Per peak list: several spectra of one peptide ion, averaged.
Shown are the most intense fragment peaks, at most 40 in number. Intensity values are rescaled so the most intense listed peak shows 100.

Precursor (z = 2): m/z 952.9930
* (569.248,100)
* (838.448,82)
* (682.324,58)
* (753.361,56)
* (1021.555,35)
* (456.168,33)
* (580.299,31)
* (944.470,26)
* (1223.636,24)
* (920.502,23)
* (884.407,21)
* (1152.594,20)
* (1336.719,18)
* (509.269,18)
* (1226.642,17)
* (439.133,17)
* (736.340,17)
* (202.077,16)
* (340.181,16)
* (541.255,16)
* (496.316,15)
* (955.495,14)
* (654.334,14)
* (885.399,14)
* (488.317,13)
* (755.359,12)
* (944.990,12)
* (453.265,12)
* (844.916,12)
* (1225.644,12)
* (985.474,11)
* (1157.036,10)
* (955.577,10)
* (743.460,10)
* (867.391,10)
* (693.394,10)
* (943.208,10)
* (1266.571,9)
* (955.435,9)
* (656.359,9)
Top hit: NDPEILAMTNLIAAYQK
P(correct): 0.99
Modifications: none
Calculated mass: 1903.9713 Da
Matched intensity: 80%
Ions assigned: 202.077 [a2] | 340.181 [int. PEI] | 439.133 [b4-17] | 453.265 [int. PEIL] | 456.168 [b4] | 509.269 [y4] | 541.255 [a5] | 569.248 [b5] | 580.299 [y5] | 654.334 [a6] | 682.324 [b6] | 693.394 [y6] | 736.340 [b7-17] | 753.361 [b7] | 838.448 [y15(2+)] | 867.391 [b8-17] | 884.407 [b8] | 885.399 [b8 M+1] | 920.502 [y8] | 944.470 [precursor-17(2+)] | 985.474 [b9] | 1021.555 [y9] | 1152.594 [y10] | 1223.636 [y11] | 1336.719 [y12]

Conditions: The sample was obtained from Zea mays. The fragmentation method was CID.